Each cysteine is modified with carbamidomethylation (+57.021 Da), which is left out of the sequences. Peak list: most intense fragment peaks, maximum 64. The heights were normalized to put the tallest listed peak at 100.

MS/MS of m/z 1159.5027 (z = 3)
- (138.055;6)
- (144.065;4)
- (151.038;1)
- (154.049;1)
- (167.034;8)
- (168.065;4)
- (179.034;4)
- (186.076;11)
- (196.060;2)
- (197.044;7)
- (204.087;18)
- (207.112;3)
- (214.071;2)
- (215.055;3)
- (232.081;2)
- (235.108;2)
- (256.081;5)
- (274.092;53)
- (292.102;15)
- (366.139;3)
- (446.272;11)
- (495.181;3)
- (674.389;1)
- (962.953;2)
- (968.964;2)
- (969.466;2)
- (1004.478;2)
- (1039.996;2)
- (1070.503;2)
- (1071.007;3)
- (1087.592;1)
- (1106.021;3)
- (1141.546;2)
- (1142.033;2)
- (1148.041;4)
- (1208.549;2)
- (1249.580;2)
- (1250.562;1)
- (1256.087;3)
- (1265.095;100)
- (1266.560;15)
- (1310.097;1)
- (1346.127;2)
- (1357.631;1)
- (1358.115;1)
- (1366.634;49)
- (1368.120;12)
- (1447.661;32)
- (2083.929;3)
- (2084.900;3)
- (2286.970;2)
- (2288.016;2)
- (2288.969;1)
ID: unknown

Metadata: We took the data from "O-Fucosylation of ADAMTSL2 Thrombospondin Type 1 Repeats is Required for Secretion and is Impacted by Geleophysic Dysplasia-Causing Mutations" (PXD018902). The sample was taken from Mus musculus. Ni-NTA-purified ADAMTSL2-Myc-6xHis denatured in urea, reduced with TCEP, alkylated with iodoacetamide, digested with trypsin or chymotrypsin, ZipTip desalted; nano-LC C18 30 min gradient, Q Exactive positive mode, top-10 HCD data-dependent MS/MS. The proteins had been digested by chymotrypsin. Acquired on Q Exactive with HCD.